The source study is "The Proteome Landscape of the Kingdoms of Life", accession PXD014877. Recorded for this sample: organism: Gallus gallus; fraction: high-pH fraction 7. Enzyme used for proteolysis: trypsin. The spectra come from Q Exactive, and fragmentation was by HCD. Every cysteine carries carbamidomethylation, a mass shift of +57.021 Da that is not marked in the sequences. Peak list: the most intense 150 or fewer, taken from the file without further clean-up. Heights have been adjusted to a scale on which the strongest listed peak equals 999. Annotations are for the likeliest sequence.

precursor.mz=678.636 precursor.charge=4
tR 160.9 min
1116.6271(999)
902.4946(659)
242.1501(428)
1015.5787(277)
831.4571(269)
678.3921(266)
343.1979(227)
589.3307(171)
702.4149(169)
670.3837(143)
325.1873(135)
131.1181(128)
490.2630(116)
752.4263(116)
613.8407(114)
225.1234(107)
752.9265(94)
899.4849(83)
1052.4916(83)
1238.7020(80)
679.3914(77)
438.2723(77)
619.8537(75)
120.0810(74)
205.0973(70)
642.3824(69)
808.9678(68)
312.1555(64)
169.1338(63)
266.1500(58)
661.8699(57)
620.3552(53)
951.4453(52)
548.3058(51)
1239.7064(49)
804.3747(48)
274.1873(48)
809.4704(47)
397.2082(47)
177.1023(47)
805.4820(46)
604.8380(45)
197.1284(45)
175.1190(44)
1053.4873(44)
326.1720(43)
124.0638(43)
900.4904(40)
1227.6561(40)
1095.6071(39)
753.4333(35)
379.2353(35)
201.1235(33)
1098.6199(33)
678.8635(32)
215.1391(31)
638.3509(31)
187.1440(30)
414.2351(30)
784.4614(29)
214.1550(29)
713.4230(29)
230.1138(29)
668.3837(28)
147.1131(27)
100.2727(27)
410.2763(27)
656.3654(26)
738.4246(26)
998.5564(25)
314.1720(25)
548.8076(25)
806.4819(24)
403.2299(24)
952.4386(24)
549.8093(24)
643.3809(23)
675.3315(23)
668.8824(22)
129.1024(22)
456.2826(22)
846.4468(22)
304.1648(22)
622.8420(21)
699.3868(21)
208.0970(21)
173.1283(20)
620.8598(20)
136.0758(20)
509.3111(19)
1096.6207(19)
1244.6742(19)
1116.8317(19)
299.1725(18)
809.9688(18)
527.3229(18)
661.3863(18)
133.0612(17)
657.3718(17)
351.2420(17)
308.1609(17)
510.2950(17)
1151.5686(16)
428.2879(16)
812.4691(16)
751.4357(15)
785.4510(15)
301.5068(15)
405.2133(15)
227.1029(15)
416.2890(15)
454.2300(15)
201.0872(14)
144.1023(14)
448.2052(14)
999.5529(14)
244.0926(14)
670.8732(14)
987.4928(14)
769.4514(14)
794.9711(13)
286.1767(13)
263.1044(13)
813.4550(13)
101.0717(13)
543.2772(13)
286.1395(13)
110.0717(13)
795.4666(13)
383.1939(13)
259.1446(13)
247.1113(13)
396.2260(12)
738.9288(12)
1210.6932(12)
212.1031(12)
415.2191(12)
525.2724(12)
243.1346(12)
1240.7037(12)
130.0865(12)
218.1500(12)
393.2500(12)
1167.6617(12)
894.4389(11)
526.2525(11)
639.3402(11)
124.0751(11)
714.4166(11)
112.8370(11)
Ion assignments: 110.0717: imm H | 129.1024: y1-H2O | 130.0865: y1-NH3 | 147.1131: y1 | 286.1395: b3 | 325.1873: b6^2 | 416.2890: y4 | 527.3229: y5-H2O | 548.3058: y11^2 | 548.8076: y11^2 13C | 619.8537: b12^2 | 620.3552: b12^2 13C | 620.8598: b12^2 13C2 | 642.3824: y6 | 643.3809: y6 13C | 668.3837: b13^2 | 668.8824: b13^2 13C | 713.4230: y7 | 752.4263: b15^2 | 752.9265: b15^2 13C | 753.4333: b15^2 13C2 | 784.4614: y8 | 808.9678: b16^2 | 809.4704: b16^2 13C | 809.9688: b16^2 13C2 | 899.4849: y9 | 900.4904: y9 13C | 998.5564: y10 | 999.5529: y10 13C | 1095.6071: y11 | 1167.6617: b11 | 1238.7020: b12 | 1239.7064: b12 13C | 1240.7037: b12 13C2
Putative peptide: DAVLHLRPPPAAPPALPVDAAPEVAVK
Confidence: 0.90
Share of listed intensity explained: 17%
Bond coverage: 14 of 26
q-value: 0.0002
Measured neutral mass: 2710.515 Da